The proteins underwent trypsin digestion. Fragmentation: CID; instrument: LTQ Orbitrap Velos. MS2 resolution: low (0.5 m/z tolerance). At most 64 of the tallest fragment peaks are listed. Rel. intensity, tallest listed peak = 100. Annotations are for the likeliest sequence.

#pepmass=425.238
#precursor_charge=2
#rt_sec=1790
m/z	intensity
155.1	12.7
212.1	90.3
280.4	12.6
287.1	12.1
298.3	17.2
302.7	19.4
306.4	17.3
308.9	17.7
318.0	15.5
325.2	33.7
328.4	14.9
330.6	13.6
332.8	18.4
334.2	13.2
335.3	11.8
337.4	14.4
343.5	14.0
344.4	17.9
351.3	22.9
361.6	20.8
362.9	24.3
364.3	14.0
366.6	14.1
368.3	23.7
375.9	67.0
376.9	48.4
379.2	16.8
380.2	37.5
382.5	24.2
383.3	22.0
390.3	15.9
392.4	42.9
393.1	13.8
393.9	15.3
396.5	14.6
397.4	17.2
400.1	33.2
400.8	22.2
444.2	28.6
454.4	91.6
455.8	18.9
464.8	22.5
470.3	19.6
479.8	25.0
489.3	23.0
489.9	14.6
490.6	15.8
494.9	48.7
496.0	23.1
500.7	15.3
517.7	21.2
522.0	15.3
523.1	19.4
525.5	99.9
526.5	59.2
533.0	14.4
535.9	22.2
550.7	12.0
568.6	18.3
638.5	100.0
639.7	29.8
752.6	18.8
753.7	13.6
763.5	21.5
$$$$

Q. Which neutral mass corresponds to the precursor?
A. The expression (m/z − 1.00728) × 2 evaluates to 848.461 Da.

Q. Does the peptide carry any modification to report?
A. No modification to report.

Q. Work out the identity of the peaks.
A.
ion	m/z
y4	454.4
y5 +A	525.5
y6 +I	638.5
y7 +N	752.6
b2 +PN	212.1
b3 +I	325.2
b4 +A	396.5

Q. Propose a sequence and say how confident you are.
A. PNIAAHAR
Reliability: 98%
Next best: n/a